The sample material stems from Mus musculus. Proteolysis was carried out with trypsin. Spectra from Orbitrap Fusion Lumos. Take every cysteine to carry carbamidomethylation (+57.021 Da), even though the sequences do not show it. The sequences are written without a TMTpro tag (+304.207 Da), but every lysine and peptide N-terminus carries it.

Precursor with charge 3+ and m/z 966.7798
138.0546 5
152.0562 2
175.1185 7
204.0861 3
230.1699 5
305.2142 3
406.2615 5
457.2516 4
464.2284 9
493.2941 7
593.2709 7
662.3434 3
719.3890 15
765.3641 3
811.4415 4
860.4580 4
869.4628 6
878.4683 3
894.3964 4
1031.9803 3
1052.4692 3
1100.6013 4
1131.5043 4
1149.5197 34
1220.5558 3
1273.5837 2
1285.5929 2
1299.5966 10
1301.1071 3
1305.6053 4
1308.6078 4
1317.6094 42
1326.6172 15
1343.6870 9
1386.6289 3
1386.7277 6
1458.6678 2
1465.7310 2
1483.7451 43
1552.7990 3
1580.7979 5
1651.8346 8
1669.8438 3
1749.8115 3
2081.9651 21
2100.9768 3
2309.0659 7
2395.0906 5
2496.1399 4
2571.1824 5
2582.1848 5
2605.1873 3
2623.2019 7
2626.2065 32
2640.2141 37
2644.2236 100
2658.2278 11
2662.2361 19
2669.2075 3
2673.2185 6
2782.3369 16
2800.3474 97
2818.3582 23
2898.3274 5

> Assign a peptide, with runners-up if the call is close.
TSPEPQRENAS[Phospho]PAPGTTAEEAMSR
P(correct): 99%

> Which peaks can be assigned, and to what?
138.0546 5 unknown
152.0562 2 unknown
175.1185 7 y1
204.0861 3 unknown
230.1699 5 unknown
305.2142 3 intact tag
406.2615 5 b1
457.2516 4 unknown
464.2284 9 y4
493.2941 7 b2
593.2709 7 y5
662.3434 3 unknown
719.3890 15 b4
765.3641 3 unknown
811.4415 4 unknown
860.4580 4 unknown
869.4628 6 unknown
878.4683 3 unknown
894.3964 4 y8
1031.9803 3 unknown
1052.4692 3 y10
1100.6013 4 b7
1131.5043 4 y11-H2O
1149.5197 34 y11
1220.5558 3 y12
1273.5837 2 unknown
1285.5929 2 unknown
1299.5966 10 y13-H2O
1301.1071 3 unknown
1305.6053 4 unknown
1308.6078 4 unknown
1317.6094 42 y13
1326.6172 15 unknown
1343.6870 9 b9
1386.6289 3 y14-H3PO4
1386.7277 6 unknown
1458.6678 2 unknown
1465.7310 2 unknown
1483.7451 43 b11-H3PO4
1552.7990 3 unknown
1580.7979 5 b12-H3PO4
1651.8346 8 b13-H3PO4
1669.8438 3 unknown
1749.8115 3 b13
2081.9651 21 y20-H3PO4
2100.9768 3 unknown
2309.0659 7 unknown
2395.0906 5 y23-H3PO4
2496.1399 4 unknown
2571.1824 5 unknown
2582.1848 5 unknown
2605.1873 3 unknown
2623.2019 7 unknown
2626.2065 32 unknown
2640.2141 37 unknown
2644.2236 100 unknown
2658.2278 11 unknown
2662.2361 19 unknown
2669.2075 3 unknown
2673.2185 6 unknown
2782.3369 16 unknown
2800.3474 97 unknown
2818.3582 23 unknown
2898.3274 5 p

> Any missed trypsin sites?
The number of missed sites is 1: after R7.

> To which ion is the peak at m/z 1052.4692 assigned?
What appears at m/z 1052.4692 is y10, namely the last 10 residues (GTTAEEAMSR), charge 1+.

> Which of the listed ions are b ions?
b1, b2, b4, b7, b9 and b13.

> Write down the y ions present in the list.
y1, y4, y5, y8, y10, y11, y12 and y13.